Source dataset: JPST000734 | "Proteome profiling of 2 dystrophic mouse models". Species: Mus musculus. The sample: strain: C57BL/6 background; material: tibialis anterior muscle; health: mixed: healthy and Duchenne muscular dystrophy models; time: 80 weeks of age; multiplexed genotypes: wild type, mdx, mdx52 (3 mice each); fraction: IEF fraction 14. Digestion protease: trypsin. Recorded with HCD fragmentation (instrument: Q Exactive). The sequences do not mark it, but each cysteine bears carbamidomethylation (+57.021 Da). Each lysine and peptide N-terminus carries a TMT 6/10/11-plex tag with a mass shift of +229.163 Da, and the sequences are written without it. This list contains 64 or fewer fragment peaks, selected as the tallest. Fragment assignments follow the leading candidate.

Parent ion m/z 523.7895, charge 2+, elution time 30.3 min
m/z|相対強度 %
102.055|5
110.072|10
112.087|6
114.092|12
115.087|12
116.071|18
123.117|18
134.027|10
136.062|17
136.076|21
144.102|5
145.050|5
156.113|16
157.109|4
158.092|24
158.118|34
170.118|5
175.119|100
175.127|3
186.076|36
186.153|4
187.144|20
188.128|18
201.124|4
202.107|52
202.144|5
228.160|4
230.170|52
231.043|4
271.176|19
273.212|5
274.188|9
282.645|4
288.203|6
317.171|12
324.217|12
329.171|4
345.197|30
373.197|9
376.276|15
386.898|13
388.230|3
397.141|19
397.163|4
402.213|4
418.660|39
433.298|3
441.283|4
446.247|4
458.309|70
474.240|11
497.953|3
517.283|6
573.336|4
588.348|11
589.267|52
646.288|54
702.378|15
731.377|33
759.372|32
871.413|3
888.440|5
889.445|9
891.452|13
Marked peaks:
102.06: imm E
112.09: imm R-NH3
157.11: y1-H2O
158.09: y1-NH3
175.12: y1
230.17: tag ion
271.18: y2-NH3
288.20: y2
345.20: b1
441.28: y4-NH3
446.25: a2
458.31: y4
474.24: b2
573.34: y5
589.27: b3
646.29: b4
702.38: y6
731.38: a5
759.37: b5
Match: DEDGLLR (firm, 99%)
Modifications: only the fixed ones | Chemical formula: C41[13C]4H76N11[15N]O16 | Backbone bonds with an ion: 6 of 6 | Neutral mass: 1045.564 Da | Residues the ladder does not order: none